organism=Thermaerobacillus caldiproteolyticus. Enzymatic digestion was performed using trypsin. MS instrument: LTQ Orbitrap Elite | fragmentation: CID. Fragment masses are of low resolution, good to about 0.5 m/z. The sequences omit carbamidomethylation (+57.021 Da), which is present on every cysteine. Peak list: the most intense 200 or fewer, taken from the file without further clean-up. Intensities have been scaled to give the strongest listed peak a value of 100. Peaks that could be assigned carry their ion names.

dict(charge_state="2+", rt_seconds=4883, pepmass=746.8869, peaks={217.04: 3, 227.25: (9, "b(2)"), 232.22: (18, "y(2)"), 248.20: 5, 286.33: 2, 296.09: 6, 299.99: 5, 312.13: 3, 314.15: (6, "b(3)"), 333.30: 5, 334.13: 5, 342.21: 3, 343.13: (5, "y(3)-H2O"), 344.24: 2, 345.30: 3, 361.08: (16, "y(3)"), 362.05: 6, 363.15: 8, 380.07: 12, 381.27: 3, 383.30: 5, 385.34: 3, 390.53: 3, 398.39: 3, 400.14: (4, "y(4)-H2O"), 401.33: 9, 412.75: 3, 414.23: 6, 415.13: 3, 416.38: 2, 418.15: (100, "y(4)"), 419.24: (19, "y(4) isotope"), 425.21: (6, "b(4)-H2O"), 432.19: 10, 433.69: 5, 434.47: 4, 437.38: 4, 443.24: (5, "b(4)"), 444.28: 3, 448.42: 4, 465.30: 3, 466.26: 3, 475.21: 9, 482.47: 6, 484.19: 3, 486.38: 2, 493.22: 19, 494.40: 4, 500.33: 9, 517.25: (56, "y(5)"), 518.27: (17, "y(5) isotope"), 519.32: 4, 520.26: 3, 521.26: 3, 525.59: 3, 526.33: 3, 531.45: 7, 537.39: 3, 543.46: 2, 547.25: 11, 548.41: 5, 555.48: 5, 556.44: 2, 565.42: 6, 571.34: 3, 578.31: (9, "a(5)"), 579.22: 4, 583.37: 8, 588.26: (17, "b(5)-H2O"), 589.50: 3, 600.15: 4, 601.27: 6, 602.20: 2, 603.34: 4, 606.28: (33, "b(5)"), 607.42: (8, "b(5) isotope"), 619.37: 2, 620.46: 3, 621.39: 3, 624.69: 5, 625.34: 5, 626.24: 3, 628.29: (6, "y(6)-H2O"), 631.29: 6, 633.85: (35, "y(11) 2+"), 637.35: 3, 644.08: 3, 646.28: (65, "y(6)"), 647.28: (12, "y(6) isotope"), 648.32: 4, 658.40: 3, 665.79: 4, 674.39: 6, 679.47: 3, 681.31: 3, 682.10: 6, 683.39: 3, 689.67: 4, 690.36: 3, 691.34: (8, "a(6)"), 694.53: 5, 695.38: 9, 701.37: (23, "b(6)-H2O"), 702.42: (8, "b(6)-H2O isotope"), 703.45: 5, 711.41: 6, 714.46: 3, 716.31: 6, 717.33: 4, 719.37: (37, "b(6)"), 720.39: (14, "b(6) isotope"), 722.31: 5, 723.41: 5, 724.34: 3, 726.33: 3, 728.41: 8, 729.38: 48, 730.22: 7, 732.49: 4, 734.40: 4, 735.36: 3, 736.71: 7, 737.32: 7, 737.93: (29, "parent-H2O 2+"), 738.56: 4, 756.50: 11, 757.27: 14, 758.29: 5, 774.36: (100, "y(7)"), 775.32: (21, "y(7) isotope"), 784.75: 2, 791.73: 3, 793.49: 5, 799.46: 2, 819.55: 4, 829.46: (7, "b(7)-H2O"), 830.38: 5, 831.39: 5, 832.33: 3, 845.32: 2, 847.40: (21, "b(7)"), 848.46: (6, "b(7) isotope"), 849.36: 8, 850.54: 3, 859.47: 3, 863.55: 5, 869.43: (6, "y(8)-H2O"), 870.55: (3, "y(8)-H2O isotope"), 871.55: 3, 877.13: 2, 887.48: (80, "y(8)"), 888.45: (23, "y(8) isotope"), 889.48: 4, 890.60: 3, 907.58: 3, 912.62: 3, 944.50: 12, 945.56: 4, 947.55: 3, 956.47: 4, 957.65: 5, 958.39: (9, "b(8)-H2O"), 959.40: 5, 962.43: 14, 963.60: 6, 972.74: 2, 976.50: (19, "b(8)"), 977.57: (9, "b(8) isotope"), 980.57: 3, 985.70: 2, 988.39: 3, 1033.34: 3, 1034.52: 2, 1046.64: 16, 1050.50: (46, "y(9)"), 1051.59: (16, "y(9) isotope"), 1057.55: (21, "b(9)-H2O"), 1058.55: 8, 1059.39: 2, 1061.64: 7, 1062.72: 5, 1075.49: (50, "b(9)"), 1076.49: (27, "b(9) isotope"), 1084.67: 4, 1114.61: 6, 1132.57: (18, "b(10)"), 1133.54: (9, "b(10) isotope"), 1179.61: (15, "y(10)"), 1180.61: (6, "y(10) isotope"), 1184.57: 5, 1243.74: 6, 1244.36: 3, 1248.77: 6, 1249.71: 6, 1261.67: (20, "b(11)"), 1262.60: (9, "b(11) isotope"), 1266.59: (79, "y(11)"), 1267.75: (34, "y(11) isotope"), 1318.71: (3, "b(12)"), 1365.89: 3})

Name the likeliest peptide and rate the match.
LISEYIQEVGEGR
Reliability: near certain, 99%

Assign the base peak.
The peak at m/z 418.15 is the ion y(4), which here means the last 4 residues (GEGR), charge 1+.

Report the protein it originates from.
ATP synthase subunit b (atpF, A0A7W0BXY8), residues 171 to 183.